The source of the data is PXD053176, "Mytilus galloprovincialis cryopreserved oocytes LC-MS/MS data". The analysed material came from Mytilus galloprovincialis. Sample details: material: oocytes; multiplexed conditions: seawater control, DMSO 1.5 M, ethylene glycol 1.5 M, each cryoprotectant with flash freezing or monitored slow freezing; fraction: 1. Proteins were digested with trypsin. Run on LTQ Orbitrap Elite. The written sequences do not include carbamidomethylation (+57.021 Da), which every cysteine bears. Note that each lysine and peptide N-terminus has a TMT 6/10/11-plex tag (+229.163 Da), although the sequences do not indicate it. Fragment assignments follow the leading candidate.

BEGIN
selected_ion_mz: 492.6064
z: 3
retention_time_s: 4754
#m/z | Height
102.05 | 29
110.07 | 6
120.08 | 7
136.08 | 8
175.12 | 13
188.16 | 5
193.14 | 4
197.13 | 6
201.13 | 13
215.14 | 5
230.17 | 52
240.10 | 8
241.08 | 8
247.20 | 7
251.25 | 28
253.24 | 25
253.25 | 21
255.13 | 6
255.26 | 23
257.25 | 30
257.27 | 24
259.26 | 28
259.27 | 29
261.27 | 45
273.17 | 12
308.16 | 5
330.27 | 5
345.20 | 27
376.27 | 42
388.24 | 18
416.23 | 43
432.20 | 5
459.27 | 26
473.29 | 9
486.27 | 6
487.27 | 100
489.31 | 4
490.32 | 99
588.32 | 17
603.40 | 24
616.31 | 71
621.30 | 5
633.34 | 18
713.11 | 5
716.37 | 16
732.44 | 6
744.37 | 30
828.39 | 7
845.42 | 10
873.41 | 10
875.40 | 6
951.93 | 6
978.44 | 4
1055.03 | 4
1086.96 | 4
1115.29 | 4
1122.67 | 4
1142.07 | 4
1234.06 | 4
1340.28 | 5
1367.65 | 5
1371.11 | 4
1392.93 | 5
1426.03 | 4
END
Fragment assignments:
487.27	b3+
490.32	y2+
616.31	b4+
230.17	intact tag
416.23	b2+
376.27	y1+
744.37	b5+
102.05	imm. E
345.20	b1+
459.27	a3+
603.40	y3+
388.24	a2+
588.32	a4+
716.37	a5+
873.41	b6+
845.42	a6+
473.29	y2-NH3+
732.44	y4+
486.27	y6-H2O++
Proposed peptide: DAAEQEINK, confident, 99%
PTMs: only the fixed ones
Formula: C57[13C]8H108N14[15N]2O22
Calculated mass: 1474.8033 Da
Mass error: -4.0 ppm
Explained intensity: 57%
Cleavages seen: 8 of 8
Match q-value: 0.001
Stretches of unproven order: none